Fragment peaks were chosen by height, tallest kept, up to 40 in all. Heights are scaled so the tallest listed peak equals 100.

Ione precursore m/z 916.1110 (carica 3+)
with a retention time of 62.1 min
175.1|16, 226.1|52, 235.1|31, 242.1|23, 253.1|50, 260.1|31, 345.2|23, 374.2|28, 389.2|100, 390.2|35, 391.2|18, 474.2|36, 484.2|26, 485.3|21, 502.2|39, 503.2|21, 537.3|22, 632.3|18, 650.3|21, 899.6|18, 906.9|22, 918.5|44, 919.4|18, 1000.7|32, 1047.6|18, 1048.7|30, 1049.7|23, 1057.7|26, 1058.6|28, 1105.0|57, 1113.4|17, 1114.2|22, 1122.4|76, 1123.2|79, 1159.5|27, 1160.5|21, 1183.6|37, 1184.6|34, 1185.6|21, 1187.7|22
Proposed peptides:
1. FDKIEDMAMMTHLHEPAVLYNLK (90%)
Modifications: none
Calculated mass: 2745.3329 Da
Explained intensity: 35%
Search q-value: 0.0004
Protein's organism: Homo sapiens
Precursor neutral mass: 2745.311 Da
Order not fixed by the main ion series: F1-I4, D6-H12, H14-V18, L22-K23
Labelled peaks: a2 = 235.1, y2-18 = 242.1, b4^2 = 253.1, y2 = 260.1, y3 = 374.2, b12^3 = 484.2, y4 = 537.3, y5-18 = 632.3, y5 = 650.3, y18-18^2 or b18^2 = 1048.7, y18^2 = 1057.7, y19^2 = 1122.4, y10 = 1183.6, y10 M+1 = 1184.6

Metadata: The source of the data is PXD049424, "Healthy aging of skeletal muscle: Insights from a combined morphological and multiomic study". The sample material stems from Homo sapiens. Sample conditions: material: skeletal muscle biopsy; clinical group: healthy (no neuromuscular disorder); extract: whole tissue protein lysate, tryptic digest. Protease: trypsin. Spectra were acquired by HCD fragmentation; the instrument was Orbitrap Fusion Lumos. MS2 resolution: low (0.5 m/z tolerance).